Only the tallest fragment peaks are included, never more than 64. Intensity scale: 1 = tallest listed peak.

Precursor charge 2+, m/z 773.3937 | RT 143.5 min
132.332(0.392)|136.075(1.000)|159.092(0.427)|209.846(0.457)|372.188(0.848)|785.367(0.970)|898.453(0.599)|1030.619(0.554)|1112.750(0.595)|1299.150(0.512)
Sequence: [Gln->pyro-Glu]-QLFLYLSAEYSTK (90%)
Theoretical neutral mass: 1544.7763 Da
Precursor error: -2.2 ppm
Explained intensity: 54%
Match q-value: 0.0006
Protein match: Signal peptidase complex subunit 3 (SPCS3, P61009)
Stretches of unproven order: Q1-F3, L4-Y5, S7-K13
Ions assigned: 136.075 (immonium Y), 785.367 (y7), 372.188 (b3), 898.453 (y8)

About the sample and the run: Sample from Homo sapiens. Experimental condition: material: retinal pigment epithelium, organelle-enriched fraction; clinical group: early AMD (Minnesota Grading System stage 2). Enzymatic digestion was performed using trypsin. The instrument used was Orbitrap Fusion Lumos.